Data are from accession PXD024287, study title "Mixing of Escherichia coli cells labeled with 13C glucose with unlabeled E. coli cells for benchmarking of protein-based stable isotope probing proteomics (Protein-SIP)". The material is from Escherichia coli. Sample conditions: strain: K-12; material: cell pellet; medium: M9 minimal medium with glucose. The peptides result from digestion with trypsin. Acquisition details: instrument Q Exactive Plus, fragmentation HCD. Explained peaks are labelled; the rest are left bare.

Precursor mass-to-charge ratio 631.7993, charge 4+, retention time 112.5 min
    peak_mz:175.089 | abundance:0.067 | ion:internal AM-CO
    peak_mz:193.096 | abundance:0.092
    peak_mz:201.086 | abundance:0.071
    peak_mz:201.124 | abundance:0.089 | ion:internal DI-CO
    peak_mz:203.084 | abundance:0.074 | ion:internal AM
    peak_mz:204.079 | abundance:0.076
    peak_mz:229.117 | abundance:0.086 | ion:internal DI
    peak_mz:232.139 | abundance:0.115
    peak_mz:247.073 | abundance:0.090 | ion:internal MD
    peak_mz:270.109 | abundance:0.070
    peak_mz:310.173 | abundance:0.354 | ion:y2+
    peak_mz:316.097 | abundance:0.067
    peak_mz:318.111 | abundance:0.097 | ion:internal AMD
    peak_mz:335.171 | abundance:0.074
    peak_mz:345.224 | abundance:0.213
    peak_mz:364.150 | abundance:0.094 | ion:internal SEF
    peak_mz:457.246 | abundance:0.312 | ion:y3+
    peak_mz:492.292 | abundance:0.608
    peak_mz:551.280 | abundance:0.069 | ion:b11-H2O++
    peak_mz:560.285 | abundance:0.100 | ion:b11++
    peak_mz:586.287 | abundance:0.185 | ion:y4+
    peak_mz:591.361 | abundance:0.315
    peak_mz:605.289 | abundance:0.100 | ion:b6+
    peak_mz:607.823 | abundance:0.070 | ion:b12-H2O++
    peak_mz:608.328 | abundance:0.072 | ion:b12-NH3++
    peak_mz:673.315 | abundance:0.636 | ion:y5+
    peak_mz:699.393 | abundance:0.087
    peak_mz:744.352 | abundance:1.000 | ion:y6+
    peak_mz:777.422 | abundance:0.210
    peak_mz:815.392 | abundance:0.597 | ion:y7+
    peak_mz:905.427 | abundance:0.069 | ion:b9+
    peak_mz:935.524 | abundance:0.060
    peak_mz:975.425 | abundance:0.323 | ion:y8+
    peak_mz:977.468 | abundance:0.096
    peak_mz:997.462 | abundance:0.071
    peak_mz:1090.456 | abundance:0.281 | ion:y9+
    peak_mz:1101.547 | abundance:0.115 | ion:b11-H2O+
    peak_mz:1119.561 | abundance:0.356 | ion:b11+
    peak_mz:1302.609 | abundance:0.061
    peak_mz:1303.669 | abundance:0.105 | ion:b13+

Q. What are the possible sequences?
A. AAGYELGKDITLAMDC(cam)AASEFYK [near certain, 99%]